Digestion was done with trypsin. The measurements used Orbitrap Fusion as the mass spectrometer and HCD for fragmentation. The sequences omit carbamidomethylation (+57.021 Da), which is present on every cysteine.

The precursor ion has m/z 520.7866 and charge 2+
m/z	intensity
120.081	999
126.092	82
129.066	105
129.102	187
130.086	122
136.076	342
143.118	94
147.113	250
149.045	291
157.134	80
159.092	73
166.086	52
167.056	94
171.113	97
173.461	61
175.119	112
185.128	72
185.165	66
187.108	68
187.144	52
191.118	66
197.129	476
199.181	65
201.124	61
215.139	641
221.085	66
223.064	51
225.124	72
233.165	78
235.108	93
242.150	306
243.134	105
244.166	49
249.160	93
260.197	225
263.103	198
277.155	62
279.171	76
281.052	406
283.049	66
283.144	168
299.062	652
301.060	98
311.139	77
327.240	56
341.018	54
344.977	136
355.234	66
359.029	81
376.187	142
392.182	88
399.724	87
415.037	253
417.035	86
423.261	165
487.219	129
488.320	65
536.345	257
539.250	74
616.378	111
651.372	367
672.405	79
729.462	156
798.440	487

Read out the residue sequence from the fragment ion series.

The neutral mass of the precursor (m/z 520.7866, 2+) is 1039.559 Da.

Beginning at water plus a proton (19.018), read the y ions from the C-terminus:
y1 147.113: +128.095 = K
y2 260.197: +113.084 = L/I
y3 423.261: +163.064 = Y
y4 536.345: +113.084 = L/I
y5 651.372: +115.027 = D
y6 798.440: +147.068 = F
Gap between the last y ion and the whole peptide (MH+): 242.13 = possibly E + L/I, or K + N

What the steps support is <gap 242.13>FDLYLK; they leave the rest open. Any L could be I.

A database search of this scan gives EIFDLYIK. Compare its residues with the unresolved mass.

- EI: calculated 242.127, observed 242.13
The whole peptide comes to 1039.559 Da, against 1039.559 measured.

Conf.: secure, 99%
Fragment assignments:
imm. F	120.081
a2+	215.139
y6+	798.440
y5+	651.372
imm. Y	136.076
y4+	536.345
y1+	147.113
y2+	260.197
int FD	263.103
y1-H2O+	129.102
y3+	423.261
int IFD	376.187
b4-H2O+	487.219
y1-NH3+	130.086
b2+	243.134
int FD-CO	235.108
int LY-CO	249.160
int DLY	392.182
y6++	399.724
int FDLY	539.250
b2-H2O+	225.124
int LY	277.155